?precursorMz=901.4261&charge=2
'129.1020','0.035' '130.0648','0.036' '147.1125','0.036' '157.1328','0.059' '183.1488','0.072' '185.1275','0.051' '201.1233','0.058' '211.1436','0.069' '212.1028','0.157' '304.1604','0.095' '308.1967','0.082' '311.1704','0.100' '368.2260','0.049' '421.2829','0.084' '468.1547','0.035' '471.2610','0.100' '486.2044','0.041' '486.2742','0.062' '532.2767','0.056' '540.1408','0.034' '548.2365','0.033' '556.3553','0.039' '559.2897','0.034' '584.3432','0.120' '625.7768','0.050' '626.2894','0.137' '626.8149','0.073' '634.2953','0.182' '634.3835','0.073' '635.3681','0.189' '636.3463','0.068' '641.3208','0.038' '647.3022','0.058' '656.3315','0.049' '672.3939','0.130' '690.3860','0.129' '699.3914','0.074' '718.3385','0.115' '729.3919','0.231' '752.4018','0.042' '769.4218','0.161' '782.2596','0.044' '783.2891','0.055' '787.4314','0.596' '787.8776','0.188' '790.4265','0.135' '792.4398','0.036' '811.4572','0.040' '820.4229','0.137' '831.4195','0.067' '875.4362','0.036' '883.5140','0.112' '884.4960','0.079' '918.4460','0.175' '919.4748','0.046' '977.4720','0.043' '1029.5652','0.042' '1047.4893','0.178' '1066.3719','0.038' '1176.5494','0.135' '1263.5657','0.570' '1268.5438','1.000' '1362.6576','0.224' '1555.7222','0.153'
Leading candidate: DIPNVSEESLADLDER (prob. 99%)
Molecular formula: C74H120N20O32
Calculated mass: 1800.8378 Da
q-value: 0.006
Source protein: DNA-directed RNA polymerase subunit beta (rpoB, A0A6N2SE57)
Protein's organism: Schaalia odontolytica
Order not fixed by the main ion series: D1-N4, L13-D14, E15-R16
Peak annotations:
201.1233  a2
304.1604  y2
311.1704  PNV internal
532.2767  y4
647.3022  y5
718.3385  y6
831.4195  y7
918.4460  y8
1047.4893  y9
1176.5494  y10
1263.5657  y11
1362.6576  y12
1555.7222  y14-H2O

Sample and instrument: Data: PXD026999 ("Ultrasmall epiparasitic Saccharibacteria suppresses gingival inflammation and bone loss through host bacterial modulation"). In terms of species, the sample is from Schaalia odontolytica. Sample conditions: material: cell wall; medium: brain heart infusion (BHI) broth; time: 24 h growth; extract: mutanolysin-released cell wall proteins. The digestion used trypsin. The measurements were made on Orbitrap Fusion.